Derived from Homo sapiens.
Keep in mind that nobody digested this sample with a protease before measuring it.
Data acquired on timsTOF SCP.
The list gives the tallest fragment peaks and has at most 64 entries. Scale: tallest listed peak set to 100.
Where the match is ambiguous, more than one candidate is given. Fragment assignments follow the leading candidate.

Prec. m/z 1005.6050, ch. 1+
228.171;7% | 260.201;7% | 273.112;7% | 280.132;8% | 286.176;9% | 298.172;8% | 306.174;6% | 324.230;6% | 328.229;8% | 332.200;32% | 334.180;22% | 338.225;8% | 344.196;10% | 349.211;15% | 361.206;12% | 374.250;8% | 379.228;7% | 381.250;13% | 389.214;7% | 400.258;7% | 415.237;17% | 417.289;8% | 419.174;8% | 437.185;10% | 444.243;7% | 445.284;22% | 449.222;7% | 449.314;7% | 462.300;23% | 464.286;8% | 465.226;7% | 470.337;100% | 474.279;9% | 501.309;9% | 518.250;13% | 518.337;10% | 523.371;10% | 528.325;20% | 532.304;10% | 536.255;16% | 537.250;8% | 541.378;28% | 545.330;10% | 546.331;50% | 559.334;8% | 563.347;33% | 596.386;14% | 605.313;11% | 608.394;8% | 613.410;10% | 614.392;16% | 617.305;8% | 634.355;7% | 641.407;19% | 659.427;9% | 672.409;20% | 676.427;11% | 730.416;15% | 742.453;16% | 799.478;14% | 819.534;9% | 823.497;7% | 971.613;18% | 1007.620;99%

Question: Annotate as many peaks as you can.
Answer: 260.201 y2, 324.230 internal-PIL, 334.180 b3, 449.222 internal-VFMA, 465.226 b4, 470.337 y4, 518.250 b5-H2O, 536.255 b5, 537.250 b5 13C, 541.378 y5, 672.409 y6

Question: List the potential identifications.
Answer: SVFMAPILK
How sure: 90%

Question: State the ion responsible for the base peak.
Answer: That peak, m/z 470.337, is y4: the last 4 residues (PILK), charge 1+.

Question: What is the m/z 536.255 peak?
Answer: That peak, m/z 536.255, is b5: the first 5 residues (SVFMA), charge 1+.

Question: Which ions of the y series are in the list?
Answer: y2, y4, y5 and y6.

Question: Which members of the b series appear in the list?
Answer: b3, b4 and b5.